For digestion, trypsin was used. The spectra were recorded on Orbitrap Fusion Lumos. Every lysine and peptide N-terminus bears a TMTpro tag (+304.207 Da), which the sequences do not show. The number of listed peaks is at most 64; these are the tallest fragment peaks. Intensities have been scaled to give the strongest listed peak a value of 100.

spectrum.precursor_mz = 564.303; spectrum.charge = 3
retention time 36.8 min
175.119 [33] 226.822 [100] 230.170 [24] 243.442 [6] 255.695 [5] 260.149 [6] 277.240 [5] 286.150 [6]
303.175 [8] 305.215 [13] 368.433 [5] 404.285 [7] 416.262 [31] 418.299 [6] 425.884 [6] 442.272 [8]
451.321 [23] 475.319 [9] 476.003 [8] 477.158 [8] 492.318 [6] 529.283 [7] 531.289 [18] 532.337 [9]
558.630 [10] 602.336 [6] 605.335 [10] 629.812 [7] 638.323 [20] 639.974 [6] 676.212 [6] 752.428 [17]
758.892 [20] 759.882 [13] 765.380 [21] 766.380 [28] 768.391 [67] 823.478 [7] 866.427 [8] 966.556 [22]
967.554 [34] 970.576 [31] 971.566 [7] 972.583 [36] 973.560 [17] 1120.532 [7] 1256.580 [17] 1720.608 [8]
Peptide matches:
1) LGYGGHRDDLQR, 99%
Molecular formula: C66[13C]7H116N22[15N]2O22 | Share of listed intensity explained: 28% | Bond coverage: 7 of 11 | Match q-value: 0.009 | Precursor neutral mass: 1689.887 Da | Order not shown by the fragments: Y3-G5, H6-D8
What each peak is:
175.119 [33][y1] 226.822 [100][unknown] 230.170 [24][unknown] 243.442 [6][unknown] 255.695 [5][unknown] 260.149 [6][unknown] 277.240 [5][unknown] 286.150 [6][y2-NH3]
303.175 [8][y2] 305.215 [13][cleaved tag] 368.433 [5][unknown] 404.285 [7][unknown] 416.262 [31][y3] 418.299 [6][b1] 425.884 [6][unknown] 442.272 [8][unknown]
451.321 [23][unknown] 475.319 [9][b2] 476.003 [8][unknown] 477.158 [8][unknown] 492.318 [6][unknown] 529.283 [7][unknown] 531.289 [18][y4] 532.337 [9][unknown]
558.630 [10][parent-NH3³⁺] 602.336 [6][unknown] 605.335 [10][unknown] 629.812 [7][b9-NH3²⁺] 638.323 [20][b9²⁺] 639.974 [6][unknown] 676.212 [6][unknown] 752.428 [17][b5]
758.892 [20][b11²⁺] 759.882 [13][unknown] 765.380 [21][unknown] 766.380 [28][unknown] 768.391 [67][unknown] 823.478 [7][unknown] 866.427 [8][unknown] 966.556 [22][unknown]
967.554 [34][unknown] 970.576 [31][unknown] 971.566 [7][unknown] 972.583 [36][unknown] 973.560 [17][unknown] 1120.532 [7][unknown] 1256.580 [17][y11-NH3] 1720.608 [8][unknown]